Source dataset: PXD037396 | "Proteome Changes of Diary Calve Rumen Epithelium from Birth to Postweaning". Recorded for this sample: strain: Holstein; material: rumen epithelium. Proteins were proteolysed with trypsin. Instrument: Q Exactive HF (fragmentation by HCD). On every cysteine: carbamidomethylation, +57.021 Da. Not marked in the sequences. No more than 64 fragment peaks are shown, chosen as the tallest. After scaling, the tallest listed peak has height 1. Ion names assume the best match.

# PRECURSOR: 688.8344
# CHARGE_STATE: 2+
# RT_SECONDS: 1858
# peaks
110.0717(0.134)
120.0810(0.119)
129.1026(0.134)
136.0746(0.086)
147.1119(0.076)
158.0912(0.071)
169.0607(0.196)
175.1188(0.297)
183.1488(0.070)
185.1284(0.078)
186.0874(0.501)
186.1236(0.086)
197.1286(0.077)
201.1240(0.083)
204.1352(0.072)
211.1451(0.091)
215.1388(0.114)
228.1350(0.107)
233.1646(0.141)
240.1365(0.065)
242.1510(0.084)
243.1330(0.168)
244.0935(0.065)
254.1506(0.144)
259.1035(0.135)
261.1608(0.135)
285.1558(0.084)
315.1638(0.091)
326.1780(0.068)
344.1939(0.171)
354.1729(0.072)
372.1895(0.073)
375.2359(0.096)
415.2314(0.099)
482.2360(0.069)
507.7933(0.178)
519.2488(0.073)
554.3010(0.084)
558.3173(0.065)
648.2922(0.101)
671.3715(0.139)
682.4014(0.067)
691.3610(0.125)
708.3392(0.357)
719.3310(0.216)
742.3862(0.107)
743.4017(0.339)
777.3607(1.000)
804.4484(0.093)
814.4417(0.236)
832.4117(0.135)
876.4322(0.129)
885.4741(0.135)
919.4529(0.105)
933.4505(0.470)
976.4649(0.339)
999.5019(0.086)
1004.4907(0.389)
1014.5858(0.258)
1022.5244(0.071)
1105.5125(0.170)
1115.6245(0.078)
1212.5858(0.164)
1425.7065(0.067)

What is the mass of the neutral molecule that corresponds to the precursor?
The value is 1375.654 Da, the product of (m/z − 1.00728) and 2.

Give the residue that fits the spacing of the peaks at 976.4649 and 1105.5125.
Subtraction gives 129.0476, which matches the residue mass of glutamate (E) (129.0426).

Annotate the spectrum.
158.0912 (y1-NH3), 175.1188 (y1), 254.1506 (b3-H2O), 519.2488 (y4), 648.2922 (y5), 719.3310 (y6), 832.4117 (y7), 919.4529 (y8), 976.4649 (y9), 1105.5125 (y10)

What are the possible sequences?
ASLEGSLAETENR, 0.99
Further peaks fit a co-eluting peptide: IFTPLLHHIER (2+), giving 261.1608 (b2), 554.3010 (y4), 691.3610 (y5), 804.4484 (y6), 1014.5858 (y8), 1115.6245 (y9)